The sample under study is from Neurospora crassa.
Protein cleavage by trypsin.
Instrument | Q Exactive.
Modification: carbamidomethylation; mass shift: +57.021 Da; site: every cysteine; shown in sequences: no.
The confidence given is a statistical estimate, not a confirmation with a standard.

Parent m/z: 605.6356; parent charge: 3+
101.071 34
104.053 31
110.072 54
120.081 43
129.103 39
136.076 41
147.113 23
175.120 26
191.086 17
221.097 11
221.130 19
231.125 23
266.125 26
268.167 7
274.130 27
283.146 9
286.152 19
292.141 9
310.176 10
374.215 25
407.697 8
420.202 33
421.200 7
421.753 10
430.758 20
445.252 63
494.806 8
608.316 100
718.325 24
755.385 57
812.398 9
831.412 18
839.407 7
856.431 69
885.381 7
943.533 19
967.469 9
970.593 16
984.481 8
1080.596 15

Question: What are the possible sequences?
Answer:
1) GPHQPSNLQTFYAAQR (99%)

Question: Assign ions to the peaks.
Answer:
| m/z | ion |
|---|---|
| 101.071 | Imm-Q |
| 110.072 | Imm-H |
| 120.081 | Imm-F |
| 136.076 | Imm-Y |
| 175.120 | y1 |
| 266.125 | internal-HQ |
| 274.130 | b3-H2O |
| 286.152 | y2-NH3 |
| 292.141 | b3 |
| 374.215 | y3 |
| 407.697 | b8-NH3++ |
| 420.202 | b4 |
| 445.252 | y4 |
| 608.316 | y5 |
| 718.325 | b7 |
| 755.385 | y6 |
| 831.412 | b8 |
| 839.407 | y7-NH3 |
| 856.431 | y7 |
| 967.469 | y8-NH3 |

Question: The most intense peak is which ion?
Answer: m/z 608.316 is due to y5, that is, the last 5 residues (YAAQR), charge 1+.

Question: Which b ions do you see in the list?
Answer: b3, b4, b7 and b8.

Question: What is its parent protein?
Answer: Uncharacterized protein (NCU00541, V5IQL3), residues 114 to 129.